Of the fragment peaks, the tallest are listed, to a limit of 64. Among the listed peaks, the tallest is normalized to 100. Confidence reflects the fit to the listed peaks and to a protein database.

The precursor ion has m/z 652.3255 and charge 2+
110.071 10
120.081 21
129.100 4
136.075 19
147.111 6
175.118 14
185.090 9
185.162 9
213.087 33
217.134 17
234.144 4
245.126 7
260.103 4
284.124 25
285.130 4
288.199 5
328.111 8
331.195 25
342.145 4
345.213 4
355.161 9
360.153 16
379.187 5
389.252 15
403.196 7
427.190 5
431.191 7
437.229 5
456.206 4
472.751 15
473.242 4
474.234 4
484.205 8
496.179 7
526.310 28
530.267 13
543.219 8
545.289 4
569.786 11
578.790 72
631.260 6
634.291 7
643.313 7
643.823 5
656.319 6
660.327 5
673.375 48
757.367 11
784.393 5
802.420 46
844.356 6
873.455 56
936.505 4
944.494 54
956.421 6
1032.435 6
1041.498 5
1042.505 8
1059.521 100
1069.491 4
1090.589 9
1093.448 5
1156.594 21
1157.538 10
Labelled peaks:
y9	1059.521
y10(2+)	578.790
y7	873.455
y8	944.494
y5	673.375
y6	802.420
int. PD	213.087
y4	526.310
int. PDA	284.124
imm F	120.081
y10	1156.594
a2	217.134
b3	360.153
y3	389.252
y8(2+)	472.751
y1	175.118
y9(2+)	530.267
y10-H2O(2+)	569.786
imm H	110.071
int. PDAA	355.161
int. PD-CO	185.090
int. PDAAE	484.205
y9-NH3	1042.505
b4	431.191
a4	403.196
b2	245.126
p-H2O(2+)	643.313
b6	631.260
y9-H2O	1041.498
y2	288.199
y7(2+)	437.229
p-NH3(2+)	643.823
b3-H2O	342.145
Candidates:
- FPDAAEFHTIR (0.99)
Mods: none; Chemical formula: C60H86N16O17; Calculated monoisotopic mass: 1302.6357 Da; Precursor error: +0.6 ppm; Intensity explained: 77%; Bonds covered: 10 of 10; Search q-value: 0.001; Measured neutral mass: 1302.636 Da

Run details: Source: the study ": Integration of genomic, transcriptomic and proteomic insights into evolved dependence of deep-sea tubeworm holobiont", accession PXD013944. Sample details: organism: Paraescarpia echinospica with endosymbiont; material: trophosome; setting: deep-sea cold seep. The enzyme used for digestion was trypsin. Mass spectrometer: LTQ Orbitrap.